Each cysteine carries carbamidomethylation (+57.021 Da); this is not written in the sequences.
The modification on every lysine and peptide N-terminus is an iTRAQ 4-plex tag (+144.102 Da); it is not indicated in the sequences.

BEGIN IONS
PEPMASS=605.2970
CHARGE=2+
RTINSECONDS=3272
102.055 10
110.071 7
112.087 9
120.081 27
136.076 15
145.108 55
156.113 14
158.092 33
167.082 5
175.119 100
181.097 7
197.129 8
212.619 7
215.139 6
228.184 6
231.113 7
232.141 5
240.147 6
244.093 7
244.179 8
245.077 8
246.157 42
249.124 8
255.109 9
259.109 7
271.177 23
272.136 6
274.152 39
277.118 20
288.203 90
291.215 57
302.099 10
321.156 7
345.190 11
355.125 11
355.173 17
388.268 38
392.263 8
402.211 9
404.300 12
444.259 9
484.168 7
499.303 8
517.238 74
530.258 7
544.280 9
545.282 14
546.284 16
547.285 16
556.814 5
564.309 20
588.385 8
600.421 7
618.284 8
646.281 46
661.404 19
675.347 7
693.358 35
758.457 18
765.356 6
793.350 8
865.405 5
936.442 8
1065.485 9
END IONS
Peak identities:
- 175.119: y1
- 288.203: y2
- 517.238: b4
- 145.108: tag ion
- 646.281: b5
- 246.157: a1
- 274.152: b1
- 693.358: y5
- 158.092: y1-17
- 120.081: imm(F)
- 271.177: y2-17
- 564.309: y4
- 277.118: internal EF
- 547.285: y4-17
- 345.190: b2
- 102.055: imm(E)
- 302.099: internal GDE
- 112.087: imm(R-17)
- 402.211: b3
- 245.077: internal DE
- 249.124: internal EF-28
- 793.350: b6
- 936.442: y8
- 618.284: a5
- 675.347: y5-18
- 259.109: internal EF-18
- 244.093: internal AGD
- 765.356: a6
- 865.405: y7
Best hit: EAGDEFELR, 99%
Mods: only the fixed ones | Elemental formula: C49[13C]3H80N13[15N]O19 | Theoretical neutral mass: 1208.5795 Da | Bond coverage: 8 of 8 | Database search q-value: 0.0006 | Source protein: Bcl-2-like protein 1 (BCL2L1, Q07817) | Organism: Homo sapiens | Observed mass: 1208.579 Da

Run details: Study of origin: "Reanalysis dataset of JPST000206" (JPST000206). The sample material stems from Homo sapiens. The sample was digested using trypsin. MS instrument: LTQ Orbitrap Velos.